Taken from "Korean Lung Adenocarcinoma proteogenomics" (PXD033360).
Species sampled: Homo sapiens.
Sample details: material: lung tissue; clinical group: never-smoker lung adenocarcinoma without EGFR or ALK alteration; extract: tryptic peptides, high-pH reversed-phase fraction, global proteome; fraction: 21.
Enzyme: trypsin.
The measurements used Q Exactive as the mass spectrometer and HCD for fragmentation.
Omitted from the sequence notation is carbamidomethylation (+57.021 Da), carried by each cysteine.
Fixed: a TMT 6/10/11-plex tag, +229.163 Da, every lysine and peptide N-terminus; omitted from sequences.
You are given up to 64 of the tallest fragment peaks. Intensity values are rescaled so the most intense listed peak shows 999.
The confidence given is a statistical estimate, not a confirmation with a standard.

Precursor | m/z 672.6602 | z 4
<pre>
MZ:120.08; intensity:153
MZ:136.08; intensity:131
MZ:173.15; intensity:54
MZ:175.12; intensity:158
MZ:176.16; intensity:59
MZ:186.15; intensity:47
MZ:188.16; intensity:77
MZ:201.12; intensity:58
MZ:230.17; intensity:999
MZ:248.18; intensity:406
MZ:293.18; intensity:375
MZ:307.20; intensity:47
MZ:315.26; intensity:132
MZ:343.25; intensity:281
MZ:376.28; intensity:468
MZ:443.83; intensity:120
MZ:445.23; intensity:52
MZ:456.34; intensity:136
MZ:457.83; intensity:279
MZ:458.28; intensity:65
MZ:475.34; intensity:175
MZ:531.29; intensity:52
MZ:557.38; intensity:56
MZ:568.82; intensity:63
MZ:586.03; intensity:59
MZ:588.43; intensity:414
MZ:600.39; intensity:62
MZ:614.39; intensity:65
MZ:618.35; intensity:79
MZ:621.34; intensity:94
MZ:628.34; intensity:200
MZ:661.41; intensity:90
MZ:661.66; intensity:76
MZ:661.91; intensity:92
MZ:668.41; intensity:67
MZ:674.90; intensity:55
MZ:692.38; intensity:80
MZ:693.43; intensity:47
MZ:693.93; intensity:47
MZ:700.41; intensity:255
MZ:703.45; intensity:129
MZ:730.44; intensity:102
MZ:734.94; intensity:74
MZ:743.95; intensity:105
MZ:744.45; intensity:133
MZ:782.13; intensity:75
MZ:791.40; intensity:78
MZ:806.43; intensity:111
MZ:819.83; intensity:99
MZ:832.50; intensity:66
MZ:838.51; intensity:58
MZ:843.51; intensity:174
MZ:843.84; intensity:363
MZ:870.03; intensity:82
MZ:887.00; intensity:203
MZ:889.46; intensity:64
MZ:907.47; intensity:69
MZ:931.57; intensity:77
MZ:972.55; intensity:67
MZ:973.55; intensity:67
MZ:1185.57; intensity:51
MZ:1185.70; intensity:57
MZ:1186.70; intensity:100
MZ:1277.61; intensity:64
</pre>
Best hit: LITKPSEGTTLRVEDLVK via the M+1 peak (confidence 0.85); or none of these (confidence 0.15)
Modified residues: only the fixed ones
Chemical formula: C112[13C]12H215N26[15N]3O35
Calculated monoisotopic mass: 2685.6249 Da
Bond coverage: 12 of 17
Protein match: Double-strand break repair protein MRE11 (MRE11, P49959)
Observed mass: 2686.612 Da (M+1 peak)
Identified fragments:
<pre>
MZ:120.08; intensity:153; label:?
MZ:136.08; intensity:131; label:?
MZ:173.15; intensity:54; label:?
MZ:175.12; intensity:158; label:?
MZ:176.16; intensity:59; label:?
MZ:186.15; intensity:47; label:?
MZ:188.16; intensity:77; label:?
MZ:201.12; intensity:58; label:?
MZ:230.17; intensity:999; label:intact tag
MZ:248.18; intensity:406; label:?
MZ:293.18; intensity:375; label:?
MZ:307.20; intensity:47; label:?
MZ:315.26; intensity:132; label:a(1)
MZ:343.25; intensity:281; label:b(1)
MZ:376.28; intensity:468; label:y(1)
MZ:443.83; intensity:120; label:?
MZ:445.23; intensity:52; label:?
MZ:456.34; intensity:136; label:b(2)
MZ:457.83; intensity:279; label:b(4) 2+
MZ:458.28; intensity:65; label:?
MZ:475.34; intensity:175; label:y(2)
MZ:531.29; intensity:52; label:?
MZ:557.38; intensity:56; label:b(3)
MZ:568.82; intensity:63; label:?
MZ:586.03; intensity:59; label:b(12) 3+
MZ:588.43; intensity:414; label:y(3)
MZ:600.39; intensity:62; label:?
MZ:614.39; intensity:65; label:b(7) 2+
MZ:618.35; intensity:79; label:?
MZ:621.34; intensity:94; label:?
MZ:628.34; intensity:200; label:?
MZ:661.41; intensity:90; label:?
MZ:661.66; intensity:76; label:?
MZ:661.91; intensity:92; label:?
MZ:668.41; intensity:67; label:?
MZ:674.90; intensity:55; label:?
MZ:692.38; intensity:80; label:?
MZ:693.43; intensity:47; label:?
MZ:693.93; intensity:47; label:?
MZ:700.41; intensity:255; label:b(15) 3+
MZ:703.45; intensity:129; label:y(4)
MZ:730.44; intensity:102; label:y(11) 2+
MZ:734.94; intensity:74; label:b(10)-H2O 2+
MZ:743.95; intensity:105; label:b(10) 2+
MZ:744.45; intensity:133; label:y(16) 3+
MZ:782.13; intensity:75; label:y(17) 3+
MZ:791.40; intensity:78; label:?
MZ:806.43; intensity:111; label:?
MZ:819.83; intensity:99; label:?
MZ:832.50; intensity:66; label:y(5)
MZ:838.51; intensity:58; label:?
MZ:843.51; intensity:174; label:?
MZ:843.84; intensity:363; label:?
MZ:870.03; intensity:82; label:b(12)-NH3 2+
MZ:887.00; intensity:203; label:y(14) 2+
MZ:889.46; intensity:64; label:?
MZ:907.47; intensity:69; label:?
MZ:931.57; intensity:77; label:y(6)
MZ:972.55; intensity:67; label:?
MZ:973.55; intensity:67; label:?
MZ:1185.57; intensity:51; label:?
MZ:1185.70; intensity:57; label:?
MZ:1186.70; intensity:100; label:?
MZ:1277.61; intensity:64; label:?
</pre>